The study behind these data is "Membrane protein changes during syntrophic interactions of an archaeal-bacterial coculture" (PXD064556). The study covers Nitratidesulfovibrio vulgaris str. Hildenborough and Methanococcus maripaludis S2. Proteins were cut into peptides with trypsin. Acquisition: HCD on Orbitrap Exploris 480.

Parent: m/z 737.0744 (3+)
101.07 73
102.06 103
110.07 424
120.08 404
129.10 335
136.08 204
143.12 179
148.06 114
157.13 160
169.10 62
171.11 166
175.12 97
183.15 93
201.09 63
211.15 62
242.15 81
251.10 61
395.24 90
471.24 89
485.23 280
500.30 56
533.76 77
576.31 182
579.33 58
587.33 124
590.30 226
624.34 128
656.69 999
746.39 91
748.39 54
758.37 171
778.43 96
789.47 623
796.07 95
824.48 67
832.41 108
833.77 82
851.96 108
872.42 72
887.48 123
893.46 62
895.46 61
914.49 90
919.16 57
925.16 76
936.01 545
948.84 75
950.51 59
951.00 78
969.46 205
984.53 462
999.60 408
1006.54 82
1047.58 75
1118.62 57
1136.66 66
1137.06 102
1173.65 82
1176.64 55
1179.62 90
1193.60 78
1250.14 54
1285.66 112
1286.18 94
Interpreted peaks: 175.12 -> y(1) +R; 579.33 -> y(5); 789.47 -> y(7) +PL; 395.24 -> y(7)++; 999.60 -> y(9) +PL; 500.30 -> y(9)++; 1136.66 -> y(10) +H; 778.43 -> y(14)++; 851.96 -> y(15)++ +F; 887.48 -> y(16)++ +A; 936.01 -> y(17)++ +P; 984.53 -> y(18)++ +P; 656.69 -> y(18)+++; 242.15 -> b(3) +AGL; 101.07 -> a(2); 110.07 -> imm(H); 120.08 -> imm(F)
Assignment: AGLPPAFSQGFHPLPLLSFGR (0.99)
Mods: none; Formula: C106H157N27O25; Calculated monoisotopic mass: 2208.1844 Da; Species: Nitratidesulfovibrio vulgaris; Neutral mass: 2208.201 Da; Order not fixed by the main ion series: A1-L3, S8-F11, P13-L14, P15-L16, L17-G20
Probable co-eluting peptide: VAEATLTDIKAALDSGAHGIIFPMIETR, charge 4, m/z 735.90; its peaks: 171.11 -> b(2); 746.39 -> y(6); 893.46 -> y(7); 914.49 -> b(9); 1006.54 -> y(8)